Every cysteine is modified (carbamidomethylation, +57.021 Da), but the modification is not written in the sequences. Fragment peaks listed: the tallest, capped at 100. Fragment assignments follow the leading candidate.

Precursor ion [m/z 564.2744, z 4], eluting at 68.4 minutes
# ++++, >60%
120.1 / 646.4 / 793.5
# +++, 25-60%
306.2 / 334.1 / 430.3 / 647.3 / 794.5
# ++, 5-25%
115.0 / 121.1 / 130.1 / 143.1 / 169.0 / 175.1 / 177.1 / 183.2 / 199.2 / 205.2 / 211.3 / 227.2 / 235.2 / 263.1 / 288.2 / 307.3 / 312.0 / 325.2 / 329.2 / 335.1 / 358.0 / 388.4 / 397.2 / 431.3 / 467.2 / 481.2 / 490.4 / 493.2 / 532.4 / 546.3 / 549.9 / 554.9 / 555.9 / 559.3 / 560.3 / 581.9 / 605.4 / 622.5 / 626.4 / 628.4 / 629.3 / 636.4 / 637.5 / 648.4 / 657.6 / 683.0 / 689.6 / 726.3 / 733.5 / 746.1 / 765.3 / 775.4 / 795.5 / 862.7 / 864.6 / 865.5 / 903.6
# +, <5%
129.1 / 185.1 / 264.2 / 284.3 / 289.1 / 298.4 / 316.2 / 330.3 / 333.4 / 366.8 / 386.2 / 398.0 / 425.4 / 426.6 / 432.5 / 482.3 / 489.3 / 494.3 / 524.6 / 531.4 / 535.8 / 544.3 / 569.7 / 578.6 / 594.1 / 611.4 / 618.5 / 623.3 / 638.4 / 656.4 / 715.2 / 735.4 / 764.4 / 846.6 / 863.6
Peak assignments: y1 +R = 175.1, y5 = 726.3, y9++ = 581.9, y11++ +SQ = 689.6, b2 +AA = 143.1, b5 +PIN = 467.2, b8 +PAE = 764.4, a4 = 325.2
Candidate: AAPINPAELSQADIHAM[Oxidation]WM[Oxidation]R - 0.90
Modified residues: oxidation on M17 and oxidation on M19
Calculated monoisotopic mass: 2253.0671 Da
Precursor error: +0.6 ppm
Share of listed intensity explained: 6%
Bonds covered: 7 of 19
From protein: Alveolin domain containing intermediate filament IMC1 (ALV1, A0A125YFV7)
Location: 420-439
Taxon: Toxoplasma gondii
Stretches of unproven order: P3-N5, P6-E8, S10-Q11, A12-H15, A16-M19

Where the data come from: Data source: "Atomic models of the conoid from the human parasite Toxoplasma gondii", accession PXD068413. Biological source: Toxoplasma gondii. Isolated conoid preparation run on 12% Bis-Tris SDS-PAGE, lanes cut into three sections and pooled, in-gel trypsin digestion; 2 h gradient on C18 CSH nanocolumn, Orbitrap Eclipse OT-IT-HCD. Cleaved with trypsin. The instrument was Orbitrap Eclipse. Fragment m/z values are accurate only to about 0.5.